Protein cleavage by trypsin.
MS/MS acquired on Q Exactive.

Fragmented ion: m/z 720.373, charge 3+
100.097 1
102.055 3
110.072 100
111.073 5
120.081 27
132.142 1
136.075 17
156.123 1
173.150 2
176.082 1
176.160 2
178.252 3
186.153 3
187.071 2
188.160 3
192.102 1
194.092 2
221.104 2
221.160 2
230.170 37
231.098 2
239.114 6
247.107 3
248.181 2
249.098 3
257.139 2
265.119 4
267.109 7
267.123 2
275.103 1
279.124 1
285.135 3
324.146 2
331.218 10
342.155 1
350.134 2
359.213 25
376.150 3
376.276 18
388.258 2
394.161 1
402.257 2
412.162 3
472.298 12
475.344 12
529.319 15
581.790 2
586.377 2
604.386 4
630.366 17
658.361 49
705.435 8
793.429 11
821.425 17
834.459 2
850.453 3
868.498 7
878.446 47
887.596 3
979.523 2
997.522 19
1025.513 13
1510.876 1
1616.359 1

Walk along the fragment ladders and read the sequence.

For the precursor at m/z 720.373 in charge state 3+, the neutral mass is 2158.097 Da.

Reading the y ions from the C-terminus, with water plus a proton (19.018) as the start:
y1 376.276: +357.258 = K(+229.16)
y2 475.344: +99.068 = V
y3 604.386: +129.042 = E
y4 705.435: +101.049 = T
y5 868.498: +163.063 = Y
MH+ - last y ion: 1290.61 = a gap (residues unknown)

b ladder (N-terminus first), start = proton (1.007):
b1 359.213: +358.206 = E with the terminal +229.16
b2 472.298: +113.085 = L/I
b3 529.319: +57.021 = G
b4 658.361: +129.042 = E
b5 821.425: +163.064 = Y
b6 878.446: +57.021 = G
b7 1025.513: +147.067 = F

Given the precursor mass, the b ion at 1025.513 and the y ion at 868.498 break bonds that are 266.10 apart: tentatively E + H, order unknown

What the steps support is (+229.16)-ELGEYGF{266.10}YTEVK(+229.16); they leave the rest open. L = Leu or Ile.

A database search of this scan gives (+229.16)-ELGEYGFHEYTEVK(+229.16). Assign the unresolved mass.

266.10 = HE (calculated 266.102)
Its calculated mass is 2158.099 Da, and the precursor gives 2158.097.

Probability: 0.99
Fragment annotation: 102.06 is immonium E | 110.07 is immonium H | 111.07 is immonium H 13C | 120.08 is immonium F | 136.08 is immonium Y | 187.07 is GE internal | 230.17 is whole tag | 231.10 is TE internal | 239.11 is HE-CO internal | 247.11 is YT-H2O internal | 249.10 is HE-H2O internal | 257.14 is FH-CO internal | 265.12 is YT internal | 267.11 is HE internal | 285.14 is FH internal | 331.22 is a1 | 342.16 is GFH internal | 350.13 is GEY internal | 359.21 is b1 | 376.15 is EYT-H2O internal | 376.28 is y1 | 394.16 is EYT internal | 472.30 is b2 | 475.34 is y2 | 529.32 is b3 | 581.79 is b8++ | 586.38 is y3-H2O | 604.39 is y3 | 630.37 is a4 | 658.36 is b4 | 705.44 is y4 | 793.43 is a5 | 821.43 is b5 | 850.45 is a6 | 868.50 is y5 | 878.45 is b6 | 979.52 is y6-H2O | 997.52 is a7 | 1025.51 is b7